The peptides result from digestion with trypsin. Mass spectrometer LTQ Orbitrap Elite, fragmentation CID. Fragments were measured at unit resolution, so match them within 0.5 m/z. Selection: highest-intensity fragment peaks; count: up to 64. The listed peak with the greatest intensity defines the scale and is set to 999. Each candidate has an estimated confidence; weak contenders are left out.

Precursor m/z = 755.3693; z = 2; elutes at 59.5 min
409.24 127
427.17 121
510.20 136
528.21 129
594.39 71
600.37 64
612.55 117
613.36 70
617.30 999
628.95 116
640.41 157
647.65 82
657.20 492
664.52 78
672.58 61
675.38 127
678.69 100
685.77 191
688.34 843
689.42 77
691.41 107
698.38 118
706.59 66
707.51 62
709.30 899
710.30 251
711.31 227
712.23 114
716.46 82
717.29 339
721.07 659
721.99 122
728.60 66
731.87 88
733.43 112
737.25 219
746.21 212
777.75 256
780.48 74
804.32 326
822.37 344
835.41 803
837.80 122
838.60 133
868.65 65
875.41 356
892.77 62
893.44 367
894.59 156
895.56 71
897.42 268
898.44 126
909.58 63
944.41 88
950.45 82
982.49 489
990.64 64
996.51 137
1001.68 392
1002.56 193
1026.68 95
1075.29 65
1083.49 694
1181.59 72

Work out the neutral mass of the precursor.
Using (m/z − 1.00728) × 2, the mass is 1508.724 Da.

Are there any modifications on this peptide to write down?
Nope.

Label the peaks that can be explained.
617.30 y(5)
688.34 y(6) +A
835.41 y(7) +F
982.49 y(8) +F
1083.49 y(9) +T
691.41 y(13)^2
427.17 b(5)
528.21 b(6) +T
675.38 b(7) +F
822.37 b(8) +F
893.44 b(9) +A
990.64 b(10) +P
600.37 y(5)-NH3
409.24 b(5)-H2O
510.20 b(6)-H2O
875.41 b(9)-H2O
689.42 y(6)+i
894.59 b(9)+i

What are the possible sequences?
QAGGLTFFAPSEER
Probability correct: 99%

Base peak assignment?
m/z 617.30 is due to y(5), that is, the last 5 residues (PSEER), charge 1+.

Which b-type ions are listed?
b5, b6, b7, b8, b9 and b10.